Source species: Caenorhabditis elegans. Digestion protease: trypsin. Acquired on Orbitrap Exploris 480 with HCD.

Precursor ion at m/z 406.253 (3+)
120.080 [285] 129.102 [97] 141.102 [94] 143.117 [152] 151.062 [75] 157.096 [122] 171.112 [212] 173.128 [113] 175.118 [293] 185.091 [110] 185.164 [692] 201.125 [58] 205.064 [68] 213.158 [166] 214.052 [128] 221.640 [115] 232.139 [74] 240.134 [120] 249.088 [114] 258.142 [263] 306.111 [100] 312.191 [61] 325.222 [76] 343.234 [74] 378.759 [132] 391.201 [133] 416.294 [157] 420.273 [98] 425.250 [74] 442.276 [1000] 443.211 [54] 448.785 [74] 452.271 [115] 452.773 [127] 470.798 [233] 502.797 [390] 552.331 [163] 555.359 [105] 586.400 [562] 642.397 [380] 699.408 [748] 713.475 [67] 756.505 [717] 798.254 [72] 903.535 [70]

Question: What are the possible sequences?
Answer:
1. IVTM[+15.9949]GIGILKR [firm, 99%]

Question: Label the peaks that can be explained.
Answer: {"y1": 175.118, "a2": 185.164, "b2": 213.158, "TM[+15.9949]G internal": 306.111, "y7²⁺": 378.759, "y3": 416.294, "y8-CH4SO²⁺": 420.273, "y8²⁺": 452.271, "y8²⁺ isotope": 452.773, "y9-CH4SO²⁺": 470.798, "y9²⁺": 502.797, "y10²⁺": 552.331, "y5": 586.400, "y7": 756.505, "y8": 903.535}

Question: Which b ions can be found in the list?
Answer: b2.

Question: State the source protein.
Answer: DNA-directed RNA polymerase RpoA/D/Rpb3-type domain-containing protein (rpb-3, Q93338), residues 252 to 262.

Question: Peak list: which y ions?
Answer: y1, y3, y5, y7, y8, y9 and y10.

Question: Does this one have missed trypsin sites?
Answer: The peptide has 1, after K10.